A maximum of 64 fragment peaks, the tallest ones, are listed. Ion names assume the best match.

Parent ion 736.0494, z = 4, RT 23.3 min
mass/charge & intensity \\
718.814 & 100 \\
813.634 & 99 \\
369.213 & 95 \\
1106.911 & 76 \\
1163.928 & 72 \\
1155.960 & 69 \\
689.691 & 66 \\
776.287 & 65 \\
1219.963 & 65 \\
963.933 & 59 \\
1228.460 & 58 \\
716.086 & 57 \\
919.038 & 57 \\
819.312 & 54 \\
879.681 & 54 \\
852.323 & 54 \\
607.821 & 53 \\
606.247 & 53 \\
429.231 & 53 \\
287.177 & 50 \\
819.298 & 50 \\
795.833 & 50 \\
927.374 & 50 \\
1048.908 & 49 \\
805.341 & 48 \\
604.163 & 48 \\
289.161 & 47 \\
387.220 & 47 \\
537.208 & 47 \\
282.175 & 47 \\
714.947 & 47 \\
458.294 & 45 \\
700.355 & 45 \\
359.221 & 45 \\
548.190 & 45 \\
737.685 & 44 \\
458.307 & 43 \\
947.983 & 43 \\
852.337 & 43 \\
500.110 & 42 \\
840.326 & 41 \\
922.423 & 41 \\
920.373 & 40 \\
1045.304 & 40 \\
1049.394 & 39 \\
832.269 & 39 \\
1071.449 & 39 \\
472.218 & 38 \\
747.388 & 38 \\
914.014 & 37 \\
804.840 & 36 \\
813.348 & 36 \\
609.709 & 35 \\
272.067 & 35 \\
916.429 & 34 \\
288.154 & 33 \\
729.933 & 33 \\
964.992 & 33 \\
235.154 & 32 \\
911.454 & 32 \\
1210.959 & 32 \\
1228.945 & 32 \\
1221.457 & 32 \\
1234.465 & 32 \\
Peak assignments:
718.814,y12^2
804.840,y14^2 +GD
1048.908,y18^2
1163.928,y20^2 +DD
776.287,y20^3
1228.460,y21^2 +E
819.312,y21^3
852.337,y22^3 +V
919.038,y24^3 +TV
288.154,b3 +SVT
387.220,b4 +V
795.833,y14-H2O^2
369.213,b4-H2O
1071.449,b10-H2O
429.231,int(TVVE)
805.341,y14^2 13C
Best match: SVTVVEDDEDEDGDDLLHHHHGSHC(+57.02)S (0.90)
PTMs: carbamidomethylation on C25; Elemental formula: C118H173N37O50S; Theoretical neutral mass: 2940.1853 Da; Matched intensity: 29%; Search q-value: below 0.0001; Protein match: Prelamin-A/C (LMNA, P02545); Taxon: Homo sapiens; Cleavage: one end was not made by the enzyme; Order not fixed by the main ion series: S1-V2, E9-D12, G13-D14, D15-S26

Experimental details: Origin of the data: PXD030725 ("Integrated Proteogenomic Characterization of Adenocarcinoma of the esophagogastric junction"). Source species: Homo sapiens. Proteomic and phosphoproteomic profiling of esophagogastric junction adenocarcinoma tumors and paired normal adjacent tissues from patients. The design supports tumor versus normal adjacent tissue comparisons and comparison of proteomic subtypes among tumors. Recorded for this sample: material: esophagogastric junction tissue. enzyme=trypsin. Mass spectrometer: autoflex.